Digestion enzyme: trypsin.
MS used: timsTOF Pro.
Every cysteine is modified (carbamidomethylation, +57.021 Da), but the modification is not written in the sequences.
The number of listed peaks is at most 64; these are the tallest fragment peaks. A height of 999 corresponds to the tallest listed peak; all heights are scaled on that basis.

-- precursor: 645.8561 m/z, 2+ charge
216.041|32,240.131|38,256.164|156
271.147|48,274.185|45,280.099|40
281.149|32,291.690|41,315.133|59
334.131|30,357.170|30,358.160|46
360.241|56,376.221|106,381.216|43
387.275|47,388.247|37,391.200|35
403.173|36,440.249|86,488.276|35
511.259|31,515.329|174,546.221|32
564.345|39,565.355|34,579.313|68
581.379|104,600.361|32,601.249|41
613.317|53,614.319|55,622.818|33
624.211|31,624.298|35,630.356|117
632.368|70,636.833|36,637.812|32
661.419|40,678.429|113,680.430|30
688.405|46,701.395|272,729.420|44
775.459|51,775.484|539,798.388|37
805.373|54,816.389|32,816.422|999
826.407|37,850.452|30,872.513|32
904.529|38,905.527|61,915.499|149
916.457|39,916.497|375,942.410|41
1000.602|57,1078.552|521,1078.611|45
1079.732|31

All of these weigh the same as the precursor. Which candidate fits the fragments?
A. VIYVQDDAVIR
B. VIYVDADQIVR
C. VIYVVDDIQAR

B, VIYVDADQIVR.

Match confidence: 99%
Peak assignments:
* 274.185 = y(2)+
* 376.221 = b(3)+
* 387.275 = y(3)+
* 515.329 = y(4)+
* 630.356 = y(5)+
* 701.395 = y(6)+
* 816.422 = y(7)+
* 915.499 = y(8)+
* 1078.552 = y(9)+
Likely co-fragmented peptide: LAAMEPPPPVLR [z=2] - b(3)+ 256.164, y(5)+ 581.379, y(6)+ 678.429, y(7)+ 775.484, y(8)+ 904.529